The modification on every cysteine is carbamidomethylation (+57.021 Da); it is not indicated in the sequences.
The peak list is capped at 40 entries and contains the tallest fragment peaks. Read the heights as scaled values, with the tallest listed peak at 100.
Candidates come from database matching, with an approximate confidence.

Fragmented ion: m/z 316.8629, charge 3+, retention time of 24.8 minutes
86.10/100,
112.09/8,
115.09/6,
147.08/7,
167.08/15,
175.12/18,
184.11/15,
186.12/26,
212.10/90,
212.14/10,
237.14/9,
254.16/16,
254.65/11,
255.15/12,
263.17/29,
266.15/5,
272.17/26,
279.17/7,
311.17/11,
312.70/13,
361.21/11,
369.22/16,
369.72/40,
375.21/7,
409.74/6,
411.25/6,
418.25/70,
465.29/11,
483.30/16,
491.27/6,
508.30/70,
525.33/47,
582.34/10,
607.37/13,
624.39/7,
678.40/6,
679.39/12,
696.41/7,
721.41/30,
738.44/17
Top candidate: LPNVPRPR
P(correct): 99%
PTMs: none | Elemental formula: C42H73N15O10 | Mass error: +0.4 ppm | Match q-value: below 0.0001 | Source protein: Ribosomal protein (RPL10A, A0A125YJN7) | Location: 54-61 | Stretches of unproven order: P5-R6
Fragment matches: imm. L/I at 86.10, imm. R-NH3 at 112.09, y1 at 175.12, internal PN-CO at 184.11, internal PN at 212.10, y2-H2O at 254.16, y4-NH3²⁺ at 254.65, y2-NH3 at 255.15, y4²⁺ at 263.17, y2 at 272.17, y7³⁺ at 279.17, internal PNV at 311.17, y5²⁺ at 312.70, y6-NH3²⁺ at 361.21, y6²⁺ at 369.72, y7-NH3²⁺ at 409.74, y3-NH3 at 411.25, y7²⁺ at 418.25, y4-NH3 at 508.30, y4 at 525.33, y5-NH3 at 607.37, y5 at 624.39, y6-NH3 at 721.41, y6 at 738.44

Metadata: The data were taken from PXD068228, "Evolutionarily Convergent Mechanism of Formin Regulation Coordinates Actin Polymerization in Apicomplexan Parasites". Sample from Toxoplasma gondii ME49. Sample details: strain: ME49; extract: in-gel tryptic digest. Protease: trypsin. Data acquired on Orbitrap Eclipse.